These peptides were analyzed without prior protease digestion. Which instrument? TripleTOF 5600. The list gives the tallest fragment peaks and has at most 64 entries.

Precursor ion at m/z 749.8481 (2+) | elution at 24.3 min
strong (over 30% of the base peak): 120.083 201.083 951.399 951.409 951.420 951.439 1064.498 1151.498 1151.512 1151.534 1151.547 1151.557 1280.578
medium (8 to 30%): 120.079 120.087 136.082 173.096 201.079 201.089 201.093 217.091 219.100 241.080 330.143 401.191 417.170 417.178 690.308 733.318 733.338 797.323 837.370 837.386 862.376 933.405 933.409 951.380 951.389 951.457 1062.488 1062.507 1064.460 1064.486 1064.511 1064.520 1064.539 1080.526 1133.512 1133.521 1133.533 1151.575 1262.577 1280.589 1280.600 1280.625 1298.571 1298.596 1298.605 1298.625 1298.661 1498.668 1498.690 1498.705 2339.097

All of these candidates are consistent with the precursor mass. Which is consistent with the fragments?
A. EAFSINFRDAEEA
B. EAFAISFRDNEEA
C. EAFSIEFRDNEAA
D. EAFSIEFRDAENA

Result: A, EAFSINFRDAEEA. b and y ions matched in the spectrum: 11 for A, 7 for B, 5 for C and 5 for D.

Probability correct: 0.99
Peak identities: y8 = 951.420, y10 = 1151.534, y9 = 1064.498, b10 = 1151.547, b2 = 201.089, b11 = 1280.589, y7 = 837.370, b4-18 = 417.178, y6 = 690.308, y8-18 = 933.405, p = 1498.690, y11 = 1298.605, imm F = 120.079, b10-18 = 1133.533, b3-18 = 330.143, b11-18 = 1262.577, y10-18 = 1133.521, b9 = 1080.526, b9-18 = 1062.507, y2 = 219.100